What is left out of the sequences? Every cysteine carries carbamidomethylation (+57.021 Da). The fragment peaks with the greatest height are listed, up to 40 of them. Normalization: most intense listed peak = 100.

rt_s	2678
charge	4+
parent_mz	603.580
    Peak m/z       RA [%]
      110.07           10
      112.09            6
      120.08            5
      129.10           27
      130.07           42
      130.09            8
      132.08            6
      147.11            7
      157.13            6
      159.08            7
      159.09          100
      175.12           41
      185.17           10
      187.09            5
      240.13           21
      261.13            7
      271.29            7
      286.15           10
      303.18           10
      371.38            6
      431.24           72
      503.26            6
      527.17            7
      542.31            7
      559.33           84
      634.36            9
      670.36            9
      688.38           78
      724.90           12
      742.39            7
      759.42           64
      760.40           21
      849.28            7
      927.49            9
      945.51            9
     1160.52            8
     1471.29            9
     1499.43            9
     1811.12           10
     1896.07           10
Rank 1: KRHWRPYLELSWAEKQQR (very likely, 90%)
Intensity explained: 67% | Bonds covered: 6 of 17 | Species: Homo sapiens | Neutral mass: 2410.291 Da
Annotation: 159.09 is immonium W; 559.33 is y4; 688.38 is y5; 431.24 is y3; 759.42 is y6; 175.12 is y1; 724.90 is b11-H2O++; 303.18 is y2; 110.07 is immonium H; 286.15 is y2-NH3; 927.49 is y7-H2O; 670.36 is y5-H2O; 542.31 is y4-NH3; 261.13 is internal PY; 742.39 is y6-NH3; 112.09 is immonium R-NH3

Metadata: The sample was taken from Homo sapiens. Enzyme used for proteolysis: trypsin. Fragmentation mode: HCD.